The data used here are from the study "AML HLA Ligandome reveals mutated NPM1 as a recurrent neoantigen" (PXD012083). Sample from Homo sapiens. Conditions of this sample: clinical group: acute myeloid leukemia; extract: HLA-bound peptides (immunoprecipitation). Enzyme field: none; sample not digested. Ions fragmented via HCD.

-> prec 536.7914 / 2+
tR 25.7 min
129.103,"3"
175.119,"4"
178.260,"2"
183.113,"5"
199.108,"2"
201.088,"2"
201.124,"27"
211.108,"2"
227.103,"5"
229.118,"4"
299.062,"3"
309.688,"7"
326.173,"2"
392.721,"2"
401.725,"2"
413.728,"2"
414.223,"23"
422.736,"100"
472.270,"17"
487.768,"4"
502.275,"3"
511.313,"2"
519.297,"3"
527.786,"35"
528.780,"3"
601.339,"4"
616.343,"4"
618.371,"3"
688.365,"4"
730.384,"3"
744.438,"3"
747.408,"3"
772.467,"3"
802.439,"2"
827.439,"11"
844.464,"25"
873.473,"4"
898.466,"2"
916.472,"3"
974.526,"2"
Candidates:
1. EVPEVTRSR (confident)
Mods: none
Chemical formula: C44H77N15O16
Precursor mass error: +0.9 ppm
Bond coverage: 6 of 8
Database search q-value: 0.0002
Source protein: Phosphoinositide 3-kinase adapter protein 1 (PIK3AP1, Q6ZUJ8)
Position in protein: 750-758
Species: Homo sapiens
Residues whose order the peaks leave open: T6-S8
Assigned peaks: 175.119 [y1], 199.108 [PE-CO internal], 201.124 [a2], 211.108 [b2-H2O], 227.103 [PE internal], 229.118 [b2], 309.688 [y5++], 326.173 [b3], 413.728 [y7-H2O++], 414.223 [y7-NH3++], 422.736 [y7++], 472.270 [y8++], 502.275 [y4-NH3], 519.297 [y4], 527.786 [p-H2O++], 601.339 [y5-NH3], 618.371 [y5], 730.384 [y6-NH3], 747.408 [y6], 827.439 [y7-NH3], 844.464 [y7], 898.466 [b8]